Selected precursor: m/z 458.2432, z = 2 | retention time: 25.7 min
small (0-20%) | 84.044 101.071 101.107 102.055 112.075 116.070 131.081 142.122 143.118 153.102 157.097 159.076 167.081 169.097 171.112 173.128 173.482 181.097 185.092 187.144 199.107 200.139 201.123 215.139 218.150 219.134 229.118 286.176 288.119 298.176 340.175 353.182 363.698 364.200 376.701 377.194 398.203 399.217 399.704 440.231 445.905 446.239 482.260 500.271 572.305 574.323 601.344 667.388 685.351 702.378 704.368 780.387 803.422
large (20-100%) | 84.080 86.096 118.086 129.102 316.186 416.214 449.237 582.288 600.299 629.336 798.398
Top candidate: KSAEPSPTV
Confidence: 0.99
Precursor error: +1.0 ppm
Explained intensity: 67%
Bonds covered: 4 of 8
Protein: Paxillin (PXN, P49023)
Location: 125-133
Order taken from the database: K1-E4, P5-S6
Annotation:
449.237	p-H2O++
600.299	b6+
84.080	imm. K-NH3
798.398	b8+
118.086	y1+
316.186	y3+
416.214	b4+
582.288	b6-H2O+
500.271	y5+
199.107	b2-NH3+
399.704	b8++
780.387	b8-H2O+
298.176	y3-H2O+
219.134	y2+
185.092	internal-PS
201.123	y2-H2O+
159.076	internal-SA
482.260	y5-H2O+
398.203	b4-H2O+
84.044	imm. E-H2O
157.097	internal-PS-CO
131.081	internal-SA-CO
572.305	a6+
288.119	internal-SAE
167.081	internal-PS-H2O
101.107	a1+
340.175	b7-H2O++
102.055	imm. E

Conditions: Species sampled: Homo sapiens. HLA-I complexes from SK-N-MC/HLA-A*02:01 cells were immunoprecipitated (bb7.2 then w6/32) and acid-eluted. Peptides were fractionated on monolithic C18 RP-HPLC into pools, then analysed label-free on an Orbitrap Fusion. Recorded for this sample: run type: fraction series; strain: SK-N-MC expressing HLA-A*02:01; material: cells; health: Ewing sarcoma; treatment: interferon gamma; dose: 100 IU/mL; time: 24 h; extract: HLA class I peptides (bb7.2 immunoprecipitation); fraction: 9. Keep in mind that nobody digested this sample with a protease before measuring it. The fragmentation method was HCD, and the measurements were made on Orbitrap Fusion.